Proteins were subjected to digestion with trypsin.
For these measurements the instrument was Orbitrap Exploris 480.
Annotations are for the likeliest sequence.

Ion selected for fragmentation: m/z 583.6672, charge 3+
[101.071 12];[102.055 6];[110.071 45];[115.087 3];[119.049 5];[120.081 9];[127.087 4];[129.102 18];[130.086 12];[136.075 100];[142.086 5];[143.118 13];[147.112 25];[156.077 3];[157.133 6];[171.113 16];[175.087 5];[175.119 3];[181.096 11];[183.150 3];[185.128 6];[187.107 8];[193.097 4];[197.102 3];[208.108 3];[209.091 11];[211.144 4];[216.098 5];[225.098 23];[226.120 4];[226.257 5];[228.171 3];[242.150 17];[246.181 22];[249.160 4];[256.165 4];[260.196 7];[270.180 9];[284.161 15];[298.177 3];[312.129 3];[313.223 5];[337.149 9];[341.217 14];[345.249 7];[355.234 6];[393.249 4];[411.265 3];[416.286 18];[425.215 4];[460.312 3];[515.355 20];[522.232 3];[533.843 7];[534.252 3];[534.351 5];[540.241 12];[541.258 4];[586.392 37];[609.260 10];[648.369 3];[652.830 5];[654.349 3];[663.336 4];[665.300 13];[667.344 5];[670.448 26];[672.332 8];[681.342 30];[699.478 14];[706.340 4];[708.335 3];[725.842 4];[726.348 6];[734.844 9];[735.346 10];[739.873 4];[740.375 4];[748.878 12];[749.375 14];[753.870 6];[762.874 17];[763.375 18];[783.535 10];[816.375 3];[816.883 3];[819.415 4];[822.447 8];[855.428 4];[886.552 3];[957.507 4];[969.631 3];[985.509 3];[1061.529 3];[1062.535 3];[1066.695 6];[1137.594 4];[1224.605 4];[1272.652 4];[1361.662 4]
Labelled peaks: 147.11 (y1 +K) | 260.20 (y2 +L) | 460.31 (y4 +SI) | 670.45 (y6 +PL) | 783.54 (y7 +L) | 969.63 (y8 +K[Carboxymethyl]) | 533.84 (y9^2+ +P) | 226.12 (b2 +QP) | 129.10 (y1-H2O) | 130.09 (y1-NH3) | 208.11 (b2-H2O) | 209.09 (b2-NH3) | 337.15 (b3-NH3) | 665.30 (b6-H2O) | 1061.53 (b9-H2O) | 1272.65 (b11-NH3) | 101.07 (a1) | 1062.54 (b9-H2O 13C)
Best hit: QPQSQNPK[Carboxymethyl]LPLSILK (75%); else another sequence or form (25%)